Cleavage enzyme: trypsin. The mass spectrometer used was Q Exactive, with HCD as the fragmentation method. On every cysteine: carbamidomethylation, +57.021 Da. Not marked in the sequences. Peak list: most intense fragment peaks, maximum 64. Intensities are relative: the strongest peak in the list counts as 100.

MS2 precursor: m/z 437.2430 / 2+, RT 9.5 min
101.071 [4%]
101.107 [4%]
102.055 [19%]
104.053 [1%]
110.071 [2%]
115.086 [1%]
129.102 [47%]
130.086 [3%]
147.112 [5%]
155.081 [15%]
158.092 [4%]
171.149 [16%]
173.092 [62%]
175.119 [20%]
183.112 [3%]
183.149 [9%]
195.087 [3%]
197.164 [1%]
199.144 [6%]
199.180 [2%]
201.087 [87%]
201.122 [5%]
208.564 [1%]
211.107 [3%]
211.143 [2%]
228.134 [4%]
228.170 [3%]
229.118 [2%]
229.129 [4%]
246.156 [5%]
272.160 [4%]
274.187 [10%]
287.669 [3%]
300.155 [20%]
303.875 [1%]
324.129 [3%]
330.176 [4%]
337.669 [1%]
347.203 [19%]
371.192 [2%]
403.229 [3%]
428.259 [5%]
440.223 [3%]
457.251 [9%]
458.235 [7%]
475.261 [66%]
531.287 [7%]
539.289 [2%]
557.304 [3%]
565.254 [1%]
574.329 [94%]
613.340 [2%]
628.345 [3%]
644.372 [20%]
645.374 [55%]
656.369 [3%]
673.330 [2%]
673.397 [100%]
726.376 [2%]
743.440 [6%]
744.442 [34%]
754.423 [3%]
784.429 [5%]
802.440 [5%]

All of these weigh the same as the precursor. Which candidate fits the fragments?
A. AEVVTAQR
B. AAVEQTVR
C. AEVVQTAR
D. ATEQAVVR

Answer: C
Count of matched b and y ions: 8 for A, 4 for B, 10 for C and 4 for D.

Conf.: very strong
Assignments: {"101.071": "immonium Q", "102.055": "immonium E", "158.092": "y1-NH3", "171.149": "int. VV-CO", "173.092": "a2", "175.119": "y1", "199.144": "int. VV", "201.087": "b2", "201.122": "int. EV-CO", "211.107": "int. EV-H2O", "228.134": "int. VQ", "229.118": "int. EV", "229.129": "y2-NH3", "246.156": "y2", "272.160": "a3", "287.669": "y5++", "300.155": "b3", "330.176": "y3-NH3", "347.203": "y3", "457.251": "y4-H2O", "458.235": "y4-NH3", "475.261": "y4", "557.304": "y5-NH3", "574.329": "y5", "656.369": "y6-NH3", "673.397": "y6", "784.429": "y7-H2O", "802.440": "y7"}